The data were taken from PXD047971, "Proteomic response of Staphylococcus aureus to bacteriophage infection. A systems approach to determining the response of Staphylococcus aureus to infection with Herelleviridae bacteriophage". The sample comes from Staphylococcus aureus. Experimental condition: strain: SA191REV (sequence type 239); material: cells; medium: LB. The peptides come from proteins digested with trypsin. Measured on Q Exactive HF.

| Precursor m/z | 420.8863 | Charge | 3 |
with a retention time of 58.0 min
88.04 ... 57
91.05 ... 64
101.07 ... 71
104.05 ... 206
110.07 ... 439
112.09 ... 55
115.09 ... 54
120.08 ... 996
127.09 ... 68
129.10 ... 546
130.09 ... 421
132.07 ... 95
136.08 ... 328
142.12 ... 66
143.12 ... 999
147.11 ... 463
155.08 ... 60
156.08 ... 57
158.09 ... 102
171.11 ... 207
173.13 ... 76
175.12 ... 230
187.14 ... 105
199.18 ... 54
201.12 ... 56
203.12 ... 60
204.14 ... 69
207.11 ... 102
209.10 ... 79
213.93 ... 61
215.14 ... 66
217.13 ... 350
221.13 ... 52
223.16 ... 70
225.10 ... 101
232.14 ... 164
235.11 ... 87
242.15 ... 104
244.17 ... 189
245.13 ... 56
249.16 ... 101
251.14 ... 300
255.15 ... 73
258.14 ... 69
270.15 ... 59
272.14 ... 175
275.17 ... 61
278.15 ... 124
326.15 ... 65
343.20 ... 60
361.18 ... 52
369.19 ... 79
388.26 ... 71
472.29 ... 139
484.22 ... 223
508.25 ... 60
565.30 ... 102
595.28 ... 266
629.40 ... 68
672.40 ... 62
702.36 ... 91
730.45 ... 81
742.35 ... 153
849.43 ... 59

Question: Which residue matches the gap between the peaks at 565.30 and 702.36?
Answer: Here the gap is 137.06, a match for histidine (H) with its residue mass of 137.06.

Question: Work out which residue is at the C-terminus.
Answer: Lysine [K].

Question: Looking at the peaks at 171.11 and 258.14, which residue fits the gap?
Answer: The gap comes to 87.03. The residue that fits is serine (S), residue mass 87.03.

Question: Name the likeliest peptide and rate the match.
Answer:
  AVSGPFHSSLMK, probability 0.99

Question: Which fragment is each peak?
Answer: 104.05 is immonium M; 110.07 is immonium H; 120.08 is immonium F; 127.09 is int(GP-CO); 129.10 is y1-H2O; 130.09 is y1-NH3; 143.12 is a2; 147.11 is y1; 155.08 is int(GP); 171.11 is b2; 173.13 is int(SL-CO); 201.12 is int(SL); 217.13 is int(PF-CO); 225.10 is int(HS); 245.13 is int(PF); 258.14 is b3; 278.15 is y2; 565.30 is y5; 702.36 is y6; 849.43 is y7

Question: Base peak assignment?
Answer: m/z 143.12 represents a2, namely the first 2 residues (AV), charge 1+, minus CO.

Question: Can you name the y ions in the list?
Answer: y1, y2, y5, y6 and y7.